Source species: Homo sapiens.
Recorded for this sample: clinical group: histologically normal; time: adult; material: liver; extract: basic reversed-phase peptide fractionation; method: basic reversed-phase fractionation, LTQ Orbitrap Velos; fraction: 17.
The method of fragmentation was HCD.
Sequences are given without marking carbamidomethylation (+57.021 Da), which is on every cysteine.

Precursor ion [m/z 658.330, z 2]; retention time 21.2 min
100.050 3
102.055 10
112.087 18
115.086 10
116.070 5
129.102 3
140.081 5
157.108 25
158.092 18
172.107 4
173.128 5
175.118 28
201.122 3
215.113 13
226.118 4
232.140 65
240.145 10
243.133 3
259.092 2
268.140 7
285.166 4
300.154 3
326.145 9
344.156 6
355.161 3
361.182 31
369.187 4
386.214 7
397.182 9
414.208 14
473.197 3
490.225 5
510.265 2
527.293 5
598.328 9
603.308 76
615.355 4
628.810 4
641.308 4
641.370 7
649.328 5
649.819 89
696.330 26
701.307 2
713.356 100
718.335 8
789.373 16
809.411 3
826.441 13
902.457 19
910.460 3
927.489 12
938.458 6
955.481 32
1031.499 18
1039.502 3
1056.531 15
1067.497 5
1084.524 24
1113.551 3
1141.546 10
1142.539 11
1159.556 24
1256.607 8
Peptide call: RQEIADIEEGR, firm, 99%
Elemental formula: C53H90N18O21 | Theoretical neutral mass: 1314.6528 Da | Cleavages seen: 10 of 10 | Protein match: Glycine dehydrogenase (decarboxylating), mitochondrial (GLDC, P23378) | Protein positions: 927-937 | Organism: Homo sapiens | Precursor neutral mass: 1314.645 Da | Order not shown by the fragments: none
Peak identities:
y1 175.118
y2 232.140
y3 361.182
y4 490.225
y5 603.308
y6 718.335
y7 789.373
y8 902.457
y9 1031.499
y10 1159.556
b2 285.166
b3 414.208
b4 527.293
b5 598.328
b6 713.356
b7 826.441
b8 955.481
b9 1084.524
b10 1141.546
y1-18 157.108
y1-17 158.092
y2-17 215.113
y3-17 344.156
y4-17 473.197
y6-17 701.307
y10-17 1142.539
b2-17 268.140
b3-17 397.182
b4-17 510.265
b6-17 696.330
b7-17 809.411
b8-17 938.458
b9-17 1067.497
a3 386.214
a8 927.489
a9 1056.531
a10 1113.551
precursor-18(2+) 649.328
precursor-17(2+) 649.819
internal-EI 243.133
internal-EE 259.092
internal-IAD 300.154
imm. E 102.055
imm. R-17 112.087